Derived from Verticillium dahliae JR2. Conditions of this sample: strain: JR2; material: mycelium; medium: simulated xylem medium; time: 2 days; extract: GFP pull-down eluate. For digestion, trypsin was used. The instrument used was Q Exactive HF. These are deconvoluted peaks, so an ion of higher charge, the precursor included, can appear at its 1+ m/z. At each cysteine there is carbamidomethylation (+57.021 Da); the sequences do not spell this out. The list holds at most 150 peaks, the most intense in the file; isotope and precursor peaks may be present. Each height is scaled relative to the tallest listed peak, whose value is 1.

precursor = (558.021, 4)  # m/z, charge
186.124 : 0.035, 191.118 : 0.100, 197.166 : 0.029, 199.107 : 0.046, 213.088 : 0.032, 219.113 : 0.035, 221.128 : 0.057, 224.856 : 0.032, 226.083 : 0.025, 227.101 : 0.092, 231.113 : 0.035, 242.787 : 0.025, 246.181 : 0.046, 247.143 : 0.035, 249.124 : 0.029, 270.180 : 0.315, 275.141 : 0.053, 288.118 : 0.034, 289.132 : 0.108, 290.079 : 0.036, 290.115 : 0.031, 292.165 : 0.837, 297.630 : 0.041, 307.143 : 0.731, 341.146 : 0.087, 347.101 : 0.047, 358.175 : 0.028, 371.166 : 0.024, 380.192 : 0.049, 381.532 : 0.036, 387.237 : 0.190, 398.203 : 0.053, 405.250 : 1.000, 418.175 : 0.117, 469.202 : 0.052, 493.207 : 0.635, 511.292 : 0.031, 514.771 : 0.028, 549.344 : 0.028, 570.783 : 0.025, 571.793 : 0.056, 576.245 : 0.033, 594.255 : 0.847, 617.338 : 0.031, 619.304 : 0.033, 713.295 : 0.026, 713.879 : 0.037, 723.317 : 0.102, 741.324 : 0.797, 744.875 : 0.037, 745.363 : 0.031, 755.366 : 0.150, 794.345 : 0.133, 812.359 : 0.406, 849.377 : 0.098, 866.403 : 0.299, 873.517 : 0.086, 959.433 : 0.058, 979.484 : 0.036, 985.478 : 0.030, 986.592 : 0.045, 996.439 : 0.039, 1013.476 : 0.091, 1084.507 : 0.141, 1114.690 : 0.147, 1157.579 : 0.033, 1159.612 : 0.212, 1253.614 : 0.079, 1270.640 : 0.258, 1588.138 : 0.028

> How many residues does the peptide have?
It contains 19 residues.

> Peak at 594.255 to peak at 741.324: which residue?
Difference 147.069, in line with phenylalanine (F) (residue mass 147.068).

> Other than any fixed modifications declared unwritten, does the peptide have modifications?
Modifications to report: none.

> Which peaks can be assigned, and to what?
y2 +CK 307.14; y4 +GE 493.21; y5 +T 594.26; y5++ 297.63; y6 +F 741.32; y6++ 371.17; y7 +A 812.36; y8 +F 959.43; b2 +YK 292.17; b3 +I 405.25; b5 +PD 617.34; b9++ 514.77; b10++ +N 571.79; b10+++ 381.53; b11 +Q 1270.64; b13++ +FA 744.88; y2-H2O 289.13; y2-NH3 290.12; y3-H2O 418.18; y5-H2O 576.25; y6-H2O 723.32; y7-H2O 794.35; b2-NH3 275.14; b3-H2O 387.24; b11-NH3 1253.61; GK internal 186.12; FA-CO internal 191.12; PE-CO internal 199.11; PD internal 213.09; FA internal 219.11; FT-CO internal 221.13; PE internal 227.10; FT-H2O internal 231.11; FT internal 249.12; TGE internal 288.12; EC internal 290.08; PEN internal 341.15; GEC internal 347.10; PDGK internal 398.20; PENQ internal 469.20

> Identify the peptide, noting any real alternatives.
1. YKIPDGKPENQFAFTGECK [almost certain]